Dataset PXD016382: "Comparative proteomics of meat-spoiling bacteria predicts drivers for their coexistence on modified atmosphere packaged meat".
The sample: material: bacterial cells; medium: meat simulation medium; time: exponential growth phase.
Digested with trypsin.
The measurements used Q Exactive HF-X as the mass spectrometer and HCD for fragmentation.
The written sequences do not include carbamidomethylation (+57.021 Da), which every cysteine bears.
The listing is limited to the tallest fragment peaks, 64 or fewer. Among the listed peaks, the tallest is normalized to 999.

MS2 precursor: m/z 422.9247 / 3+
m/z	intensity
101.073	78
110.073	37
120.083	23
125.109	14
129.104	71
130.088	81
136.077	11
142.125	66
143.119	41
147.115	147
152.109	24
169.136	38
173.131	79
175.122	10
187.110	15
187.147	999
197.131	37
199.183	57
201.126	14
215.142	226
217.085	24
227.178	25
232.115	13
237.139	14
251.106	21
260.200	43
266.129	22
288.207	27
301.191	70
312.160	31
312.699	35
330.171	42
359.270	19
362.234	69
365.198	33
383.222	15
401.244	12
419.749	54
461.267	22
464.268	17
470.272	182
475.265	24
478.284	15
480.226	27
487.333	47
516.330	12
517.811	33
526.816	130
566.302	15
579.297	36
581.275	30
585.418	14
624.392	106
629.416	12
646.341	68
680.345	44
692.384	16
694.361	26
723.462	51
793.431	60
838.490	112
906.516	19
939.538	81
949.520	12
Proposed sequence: TLLTDVHQVIK
Conf.: 0.99
Modifications: none
Monoisotopic mass: 1265.7343 Da
Source protein: DUF1189 domain-containing protein (CNY62_01920, A0A1D2LTE8)
Protein positions: 53-63
Species: Brochothrix thermosphacta
Neutral mass: 1265.752 Da
Residues whose order the peaks leave open: T1-L2
Marked peaks:
a2	187.147
b2	215.142
y8++	470.272
y1	147.115
y9++	526.816
y7	838.490
y5	624.392
y1-NH3	130.088
y8	939.538
immonium Q	101.073
y1-H2O	129.104
y6++	362.234
int. LL-CO	199.183
y7++	419.749
y6	723.462
y4	487.333
y2	260.200
int. LTD	330.171
b2-H2O	197.131
immonium H	110.073
y5++	312.699
int. VHQ	365.198
y9-H2O++	517.811
int. LTD-H2O	312.160
int. DVHQ	480.226
int. LL	227.178
int. TD	217.085
int. HQ	266.129
y8-H2O++	461.267
y3	359.270
int. VHQV	464.268
int. HQVI	478.284
int. VH	237.139